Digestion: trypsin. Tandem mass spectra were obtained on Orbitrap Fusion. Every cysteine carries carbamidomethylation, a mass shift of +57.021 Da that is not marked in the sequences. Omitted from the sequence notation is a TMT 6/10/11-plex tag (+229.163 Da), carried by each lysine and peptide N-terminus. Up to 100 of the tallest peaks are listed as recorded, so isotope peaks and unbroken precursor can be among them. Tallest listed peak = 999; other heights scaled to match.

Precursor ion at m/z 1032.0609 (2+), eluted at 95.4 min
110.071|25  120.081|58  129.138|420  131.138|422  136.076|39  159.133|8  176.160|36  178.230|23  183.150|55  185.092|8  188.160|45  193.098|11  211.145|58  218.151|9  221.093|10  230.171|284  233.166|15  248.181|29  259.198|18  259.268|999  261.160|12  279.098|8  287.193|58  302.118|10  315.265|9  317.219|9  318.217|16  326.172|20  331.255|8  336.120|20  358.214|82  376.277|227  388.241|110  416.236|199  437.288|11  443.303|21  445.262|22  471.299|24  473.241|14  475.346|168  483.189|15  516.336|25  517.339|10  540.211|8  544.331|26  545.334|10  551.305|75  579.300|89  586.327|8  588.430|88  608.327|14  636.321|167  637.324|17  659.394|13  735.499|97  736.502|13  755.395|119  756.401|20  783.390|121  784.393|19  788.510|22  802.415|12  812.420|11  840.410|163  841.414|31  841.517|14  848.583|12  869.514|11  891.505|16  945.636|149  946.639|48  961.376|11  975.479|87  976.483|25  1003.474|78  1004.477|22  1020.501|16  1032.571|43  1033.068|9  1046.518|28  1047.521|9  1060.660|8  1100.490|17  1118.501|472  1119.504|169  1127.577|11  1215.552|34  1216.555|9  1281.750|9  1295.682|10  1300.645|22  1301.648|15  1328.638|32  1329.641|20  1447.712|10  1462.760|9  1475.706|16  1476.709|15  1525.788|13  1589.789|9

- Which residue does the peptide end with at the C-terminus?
  K (lysine).

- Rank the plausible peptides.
  GEYGFGYDPIFIVK
Match probability: 0.90
Runners-up: nothing close

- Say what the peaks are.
  120.081 = imm. F; 129.138 = reporter ion; 131.138 = reporter ion; 136.076 = imm. Y; 183.150 = int(PI-28); 193.098 = int(YG-28); 211.145 = int(PI); 221.093 = int(YG); 230.171 = intact tag; 233.166 = int(IF-28); 259.198 = a1; 261.160 = int(IF); 279.098 = int(YD); 287.193 = b1; 326.172 = int(DPI); 336.120 = int(GYD); 358.214 = int(PIF); 376.277 = y1; 388.241 = a2; 416.236 = b2; 471.299 = int(PIFI); 473.241 = int(DPIF); 475.346 = y2; 483.189 = int(FGYD); 551.305 = a3; 579.300 = b3; 588.430 = y3; 608.327 = a4; 636.321 = b4; 637.324 = b4 iso1; 735.499 = y4; 736.502 = y4 iso1; 755.395 = a5; 756.401 = a5 iso1; 783.390 = b5; 784.393 = b5 iso1; 812.420 = a6; 840.410 = b6; 841.414 = b6 iso1; 848.583 = y5; 945.636 = y6; 946.639 = y6 iso1; 975.479 = a7; 976.483 = a7 iso1; 1003.474 = b7; 1004.477 = b7 iso1; 1060.660 = y7; 1100.490 = b8-18; 1118.501 = b8; 1119.504 = b8 iso1; 1215.552 = b9; 1216.555 = b9 iso1; 1300.645 = a10; 1301.648 = a10 iso1; 1328.638 = b10; 1329.641 = b10 iso1; 1447.712 = a11; 1475.706 = b11; 1476.709 = b11 iso1

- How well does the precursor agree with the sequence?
  By calculation the m/z is 1032.0663, which means an error of -5.3 ppm.

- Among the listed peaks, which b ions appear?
  b1, b2, b3, b4, b5, b6, b7, b8, b9, b10 and b11.

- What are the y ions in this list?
  y1, y2, y3, y4, y5, y6 and y7.